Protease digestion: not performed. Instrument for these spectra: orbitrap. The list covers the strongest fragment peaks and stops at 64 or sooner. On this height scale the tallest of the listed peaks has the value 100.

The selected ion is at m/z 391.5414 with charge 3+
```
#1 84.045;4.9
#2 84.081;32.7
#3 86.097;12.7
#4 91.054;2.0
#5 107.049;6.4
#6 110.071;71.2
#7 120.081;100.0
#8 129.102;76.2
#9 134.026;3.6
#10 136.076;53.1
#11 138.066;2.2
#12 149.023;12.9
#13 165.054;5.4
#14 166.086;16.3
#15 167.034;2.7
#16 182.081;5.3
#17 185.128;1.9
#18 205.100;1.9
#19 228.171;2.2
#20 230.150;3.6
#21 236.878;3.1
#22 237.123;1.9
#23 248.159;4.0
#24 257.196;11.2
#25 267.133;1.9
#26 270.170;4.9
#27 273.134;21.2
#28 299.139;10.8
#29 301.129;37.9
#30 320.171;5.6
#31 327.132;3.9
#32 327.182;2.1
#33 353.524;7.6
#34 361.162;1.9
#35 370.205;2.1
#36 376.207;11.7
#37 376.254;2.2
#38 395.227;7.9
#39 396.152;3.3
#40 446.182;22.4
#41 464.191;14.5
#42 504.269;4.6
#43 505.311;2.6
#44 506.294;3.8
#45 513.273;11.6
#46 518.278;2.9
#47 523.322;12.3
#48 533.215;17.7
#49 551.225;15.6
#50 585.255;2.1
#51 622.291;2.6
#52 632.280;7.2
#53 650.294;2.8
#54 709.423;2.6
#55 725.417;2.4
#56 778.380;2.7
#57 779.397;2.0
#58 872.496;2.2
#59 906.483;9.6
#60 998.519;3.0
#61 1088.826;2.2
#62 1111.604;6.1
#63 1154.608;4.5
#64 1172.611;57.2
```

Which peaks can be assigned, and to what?
120.08 Imm-F, 110.07 Imm-H, 1172.61 precursor, 136.08 Imm-Y, 301.13 b2, 84.08 Imm-K-NH3, 446.18 b3-H2O, 273.13 a2, 533.22 b4-H2O, 166.09 y1, 551.23 b4, 464.19 b3, 523.32 y4, 257.20 int. KK, 299.14 int. YY-CO, 906.48 b7, 395.23 y3, 632.28 b5-H2O, 504.27 b8++, 327.13 int. YY, 506.29 y4-NH3, 230.15 int. KT, 518.28 y8++, 650.29 b5, 778.38 b6, 505.31 y4-H2O, 709.42 y6, 228.17 int. VK, 267.13 y2

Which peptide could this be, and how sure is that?
HYYSVKKTF
Conf.: confident

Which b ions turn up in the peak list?
b2, b3, b4, b5, b6, b7 and b8.

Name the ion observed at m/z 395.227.
m/z 395.227 is y3: the last 3 residues (KTF), charge 1+.

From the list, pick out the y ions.
y1, y2, y3, y4, y6 and y8.